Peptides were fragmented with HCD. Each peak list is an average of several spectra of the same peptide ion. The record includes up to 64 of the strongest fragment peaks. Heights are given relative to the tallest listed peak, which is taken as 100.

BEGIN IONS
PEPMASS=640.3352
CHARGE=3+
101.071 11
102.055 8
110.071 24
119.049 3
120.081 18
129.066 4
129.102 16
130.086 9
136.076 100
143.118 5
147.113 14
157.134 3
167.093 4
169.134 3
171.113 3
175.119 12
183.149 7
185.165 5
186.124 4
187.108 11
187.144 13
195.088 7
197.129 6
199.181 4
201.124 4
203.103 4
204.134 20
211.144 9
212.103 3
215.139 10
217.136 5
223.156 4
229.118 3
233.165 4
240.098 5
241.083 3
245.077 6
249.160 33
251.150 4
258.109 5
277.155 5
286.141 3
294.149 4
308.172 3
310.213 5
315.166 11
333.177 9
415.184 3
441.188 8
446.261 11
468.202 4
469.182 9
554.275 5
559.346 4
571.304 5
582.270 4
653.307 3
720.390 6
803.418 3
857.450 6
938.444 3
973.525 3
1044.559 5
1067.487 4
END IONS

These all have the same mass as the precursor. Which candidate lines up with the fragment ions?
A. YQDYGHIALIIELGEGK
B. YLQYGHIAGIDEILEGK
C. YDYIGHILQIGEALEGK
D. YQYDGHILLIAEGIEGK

Answer: B

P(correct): 99%
What each peak is: imm(Y) at 136.076, a2 at 249.160, imm(H) at 110.071, y2 at 204.134, y1-H2O at 129.102, y1 at 147.113, imm(Q) at 101.071, y3-H2O at 315.166, y2-NH3 at 187.108, y4 at 446.261, y3 at 333.177, y1-NH3 at 130.086, imm(E) at 102.055, internal GH at 195.088, internal DE at 245.077, internal GI-CO at 143.118, y10 at 1044.559, b2 at 277.155, internal HI at 251.150, internal HI-CO at 223.156, y2-H2O at 186.124, y3++ at 167.093, internal ID-CO at 201.124, y5 at 559.346, internal AG at 129.066, y9 at 973.525, internal GI at 171.113, internal GHI at 308.172, internal GIDE at 415.184, internal GID at 286.141, internal ID at 229.118, y7 at 803.418